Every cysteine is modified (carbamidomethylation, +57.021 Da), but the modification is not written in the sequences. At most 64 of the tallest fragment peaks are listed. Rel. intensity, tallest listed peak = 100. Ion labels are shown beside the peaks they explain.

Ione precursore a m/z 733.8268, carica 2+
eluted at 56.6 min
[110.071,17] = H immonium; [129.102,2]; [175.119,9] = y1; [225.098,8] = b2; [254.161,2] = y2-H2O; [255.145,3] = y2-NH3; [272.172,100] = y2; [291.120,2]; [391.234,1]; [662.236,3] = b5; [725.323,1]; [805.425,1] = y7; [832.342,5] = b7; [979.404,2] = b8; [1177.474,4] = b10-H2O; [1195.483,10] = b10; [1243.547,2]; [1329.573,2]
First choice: HSNCYAVFTDPR, probability 99%
Chemical formula: C63H91N19O20S | Theoretical neutral mass: 1465.6408 Da | Share of listed intensity explained: 94% | Source protein: phosphoenolpyruvate carboxykinase (GTP) (NEMVEDRAFT_v1g166171, A7S417) | Location: 68-79 | Species: Nematostella vectensis | Observed mass: 1465.639 Da

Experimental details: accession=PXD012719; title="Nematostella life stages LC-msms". Taxon: Nematostella vectensis. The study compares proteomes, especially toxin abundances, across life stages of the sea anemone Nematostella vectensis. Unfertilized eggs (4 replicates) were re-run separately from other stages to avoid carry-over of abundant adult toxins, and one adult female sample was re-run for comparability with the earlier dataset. Proteolysis was carried out with trypsin. Fragmentation by HCD; spectra measured on Q Exactive.